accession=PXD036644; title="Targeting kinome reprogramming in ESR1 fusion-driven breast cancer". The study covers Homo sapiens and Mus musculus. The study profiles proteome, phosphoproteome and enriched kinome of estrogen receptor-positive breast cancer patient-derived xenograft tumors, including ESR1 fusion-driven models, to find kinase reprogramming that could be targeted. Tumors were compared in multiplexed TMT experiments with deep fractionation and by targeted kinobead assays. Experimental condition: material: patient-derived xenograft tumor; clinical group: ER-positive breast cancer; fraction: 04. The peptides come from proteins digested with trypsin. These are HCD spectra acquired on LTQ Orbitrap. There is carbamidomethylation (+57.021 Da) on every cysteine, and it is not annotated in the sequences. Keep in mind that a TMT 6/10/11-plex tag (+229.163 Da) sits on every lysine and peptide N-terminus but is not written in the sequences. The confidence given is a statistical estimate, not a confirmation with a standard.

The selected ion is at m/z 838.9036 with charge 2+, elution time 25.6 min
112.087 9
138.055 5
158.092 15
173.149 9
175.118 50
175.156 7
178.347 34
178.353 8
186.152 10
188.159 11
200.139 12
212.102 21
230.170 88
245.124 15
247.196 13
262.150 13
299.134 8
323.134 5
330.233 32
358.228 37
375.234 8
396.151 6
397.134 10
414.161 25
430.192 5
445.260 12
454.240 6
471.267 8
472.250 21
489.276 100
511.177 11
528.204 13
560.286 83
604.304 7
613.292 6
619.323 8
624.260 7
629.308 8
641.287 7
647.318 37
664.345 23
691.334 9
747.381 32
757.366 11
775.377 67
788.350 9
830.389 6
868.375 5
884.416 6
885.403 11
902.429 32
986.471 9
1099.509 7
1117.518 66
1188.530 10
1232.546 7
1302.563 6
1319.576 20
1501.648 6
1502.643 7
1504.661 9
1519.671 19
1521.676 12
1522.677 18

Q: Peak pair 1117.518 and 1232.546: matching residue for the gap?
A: The spacing comes out at 115.028. That corresponds to aspartate (D), residue mass 115.027.

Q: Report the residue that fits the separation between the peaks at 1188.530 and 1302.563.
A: Spacing 114.033 -> asparagine (N), residue mass 114.043.

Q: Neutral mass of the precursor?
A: 1675.793 Da, found by subtracting 1.00728 from the m/z and multiplying the difference by 2.

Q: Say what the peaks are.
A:
- 175.12: y1
- 262.15: y2
- 375.23: y3
- 489.28: y4
- 604.30: y5
- 691.33: y6
- 902.43: y8
- 1117.52: y10
- 1232.55: y11
- 1319.58: y12
- 358.23: b1
- 445.26: b2
- 560.29: b3
- 647.32: b4
- 775.38: b5
- 986.47: b7
- 1188.53: b9
- 1302.56: b10
- 158.09: y1-NH3
- 245.12: y2-NH3
- 471.27: y4-H2O
- 472.25: y4-NH3
- 788.35: y7-NH3
- 884.42: y8-H2O
- 885.40: y8-NH3
- 1099.51: y10-H2O
- 629.31: b4-H2O
- 757.37: b5-H2O
- 330.23: a1
- 619.32: a4
- 747.38: a5
- 830.39: prec-NH3^2+
- 212.10: internal PN
- 299.13: internal PNS
- 414.16: internal PNSD
- 430.19: internal SDNL
- 528.20: internal PNSDN
- 641.29: internal PNSDNL
- 112.09: imm. R-NH3
- 230.17: cleaved tag

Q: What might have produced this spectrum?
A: QSDSQPNSDNLSR (confidence 0.99)

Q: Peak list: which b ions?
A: b1, b2, b3, b4, b5, b7, b9 and b10.